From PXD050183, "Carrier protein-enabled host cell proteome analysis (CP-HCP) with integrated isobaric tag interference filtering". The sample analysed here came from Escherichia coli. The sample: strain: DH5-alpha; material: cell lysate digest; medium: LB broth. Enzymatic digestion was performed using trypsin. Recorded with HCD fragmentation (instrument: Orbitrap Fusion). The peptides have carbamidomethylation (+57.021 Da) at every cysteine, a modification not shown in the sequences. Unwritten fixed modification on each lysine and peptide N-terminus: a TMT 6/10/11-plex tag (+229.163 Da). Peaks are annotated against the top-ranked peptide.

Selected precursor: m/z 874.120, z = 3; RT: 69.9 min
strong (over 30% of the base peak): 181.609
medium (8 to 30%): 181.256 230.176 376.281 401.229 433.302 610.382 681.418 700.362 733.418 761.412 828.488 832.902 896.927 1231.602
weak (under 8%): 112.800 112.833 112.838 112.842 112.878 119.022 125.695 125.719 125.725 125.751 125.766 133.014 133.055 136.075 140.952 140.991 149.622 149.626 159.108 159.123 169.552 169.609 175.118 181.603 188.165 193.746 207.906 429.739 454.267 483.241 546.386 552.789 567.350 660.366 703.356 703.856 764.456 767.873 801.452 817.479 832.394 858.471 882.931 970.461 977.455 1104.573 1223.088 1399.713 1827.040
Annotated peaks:
m/z 376.28: y1
m/z 433.30: y2
m/z 546.39: y3
m/z 764.46: y5
m/z 1399.71: y10
m/z 700.36: y10^2+
m/z 454.27: b2
m/z 567.35: b3
m/z 801.45: b5
m/z 401.23: b5^2+
m/z 858.47: b6
m/z 429.74: b6^2+
m/z 1104.57: b8-H2O
m/z 552.79: b8-H2O^2+
m/z 136.08: Y immonium
Sequence: SHIYAGYTVPPYYDSMIGK - 0.90
Share of listed intensity explained: 21%
Cleavages seen: 9 of 18
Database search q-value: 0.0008
From protein: Biotin carboxylase (accC, Q8X9B6)